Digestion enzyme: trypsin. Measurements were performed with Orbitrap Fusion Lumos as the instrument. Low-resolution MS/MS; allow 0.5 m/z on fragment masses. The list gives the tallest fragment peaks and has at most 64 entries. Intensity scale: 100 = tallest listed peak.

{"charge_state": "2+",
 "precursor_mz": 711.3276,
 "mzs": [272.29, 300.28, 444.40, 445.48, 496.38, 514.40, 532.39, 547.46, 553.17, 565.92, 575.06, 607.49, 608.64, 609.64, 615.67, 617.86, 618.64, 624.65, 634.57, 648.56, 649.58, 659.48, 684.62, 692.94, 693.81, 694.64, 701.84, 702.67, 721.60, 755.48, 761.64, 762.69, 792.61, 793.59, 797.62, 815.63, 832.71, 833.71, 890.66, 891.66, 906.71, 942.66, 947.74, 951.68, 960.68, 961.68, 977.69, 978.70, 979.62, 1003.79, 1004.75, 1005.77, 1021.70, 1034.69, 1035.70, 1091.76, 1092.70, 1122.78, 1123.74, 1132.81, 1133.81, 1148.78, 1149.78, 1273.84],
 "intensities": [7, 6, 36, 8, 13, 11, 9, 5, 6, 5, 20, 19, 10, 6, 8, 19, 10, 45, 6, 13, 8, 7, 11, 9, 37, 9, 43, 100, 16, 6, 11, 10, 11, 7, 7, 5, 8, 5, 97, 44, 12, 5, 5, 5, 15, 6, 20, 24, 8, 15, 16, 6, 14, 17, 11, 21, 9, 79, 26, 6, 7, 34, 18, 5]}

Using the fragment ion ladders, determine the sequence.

The 2+ precursor at m/z 711.3276 corresponds to a neutral mass of 1420.641 Da.

y ladder from the C-terminus, baseline water + proton = 19.018:
y? 444.40: +425.38 = residues not identified by this step
y? 607.49: +163.09 = Y
y? 793.59: +186.10 = W
y? 890.66: +97.07 = P
y? 977.69: +87.03 = S
y? 1034.69: +57.00 = G
y? 1091.76: +57.07 = G
y? 1148.78: +57.02 = G
Delta mass, final y ion to intact peptide (MH+): 272.87 = a gap that fits S + W (order open)

From the N-terminus, the b series, with one proton (1.007) as its origin:
b? 532.39: +531.38 = residues not identified by this step
b? 815.63: +283.24 = a gap that fits P + W (order open)
b? 978.70: +163.07 = Y
b? 1035.70: +57.00 = G
b? 1132.81: +97.11 = P
Interval from the last b ion to the full peptide (MH+ less H2O): 270.83 = a gap that fits D + R (order open)

The steps fix (272.87 Da)GGGSPWYGP(270.83 Da), where a mass stands for residues that they leave open.

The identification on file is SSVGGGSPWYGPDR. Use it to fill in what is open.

272.87 = SSV (calculated 273.132)
270.83 = DR (calculated 271.128)
Its calculated mass is 1420.637 Da, and the precursor gives 1420.641.

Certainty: 0.99
Fragment annotation:
ion	m/z
parent-H2O^2	702.67
y7	890.66
y12^2	624.65
y7+i	891.66
y4	444.40
y11	1148.78
b10	978.70
y10	1091.76
y11^2	575.06
y8	977.69
y5	607.49
y11+i	1149.78
y9	1034.69
b10-H2O or y8-NH3	960.68
b11	1035.70
b7-H2O	514.40
y5+i	608.64
y10+i	1092.70
b7	532.39
b10+i	979.62
y6	793.59
y2-H2O	272.29
b9-H2O	797.62
b12	1132.81
b9	815.63